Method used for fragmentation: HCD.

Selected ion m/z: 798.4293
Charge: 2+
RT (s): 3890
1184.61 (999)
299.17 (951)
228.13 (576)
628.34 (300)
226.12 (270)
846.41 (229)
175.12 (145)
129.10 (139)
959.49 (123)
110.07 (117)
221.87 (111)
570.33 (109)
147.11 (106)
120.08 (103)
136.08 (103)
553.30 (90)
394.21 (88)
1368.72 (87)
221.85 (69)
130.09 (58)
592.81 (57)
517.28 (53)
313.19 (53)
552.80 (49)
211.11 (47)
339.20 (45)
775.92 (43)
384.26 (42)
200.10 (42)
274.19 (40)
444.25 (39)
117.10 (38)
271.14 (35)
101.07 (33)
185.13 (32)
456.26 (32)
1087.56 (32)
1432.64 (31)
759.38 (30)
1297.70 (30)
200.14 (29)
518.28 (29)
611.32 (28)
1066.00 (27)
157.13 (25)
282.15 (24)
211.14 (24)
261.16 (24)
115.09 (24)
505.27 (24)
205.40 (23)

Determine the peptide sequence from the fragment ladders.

Precursor (2+) at m/z 798.4293: neutral mass 1594.844 Da.

y ladder, read from the C-terminal end, beginning with water plus a proton (19.018):
y1 175.12: +156.10 = R
y2 274.19: +99.07 = V
y 628.34: +354.15 = a gap (residues unknown)
y 759.38: +131.04 = M
y 846.41: +87.03 = S
y 959.49: +113.08 = L/I
y 1087.56: +128.07 = Q
y 1184.61: +97.05 = P
y 1297.70: +113.09 = L/I
y 1368.72: +71.02 = A
Going from the last y ion to the whole peptide (MH+): 227.13 = possibly A + R, or L/I + N, or Q + V

b ladder as read from the N-terminus, with a proton (1.007) as the base:
b2 228.13: +227.12 = possibly A + R, or L/I + N, or Q + V
b3 299.17: +71.04 = A

These singly charged ions give only part of the sequence: <227.12>ALPQLSM<354.15>VR. L stands for leucine or isoleucine, which have the same mass.

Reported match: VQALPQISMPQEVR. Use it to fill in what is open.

- VQ: calculated 227.127, observed 227.12
- PQE: calculated 354.154, observed 354.15
Its calculated mass is 1594.850 Da, and the precursor gives 1594.844.

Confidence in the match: very strong
Peak assignments: Q immonium 101.07, int(AL-CO) 157.13, y1 175.12, int(AL) 185.13, int(QA) 200.10, a2 200.14, b2-NH3 211.11, int(LP) 211.14, int(PQ) 226.12, b2 228.13, y2 274.19, b3-NH3 282.15, b3 299.17, int(QAL) 313.19, int(LPQ) 339.20, y10²⁺ 592.81, y5-NH3 611.32, y5 628.34, y6 759.38, y7 846.41, y8 959.49, y9 1087.56, y10 1184.61, y11 1297.70, y12 1368.72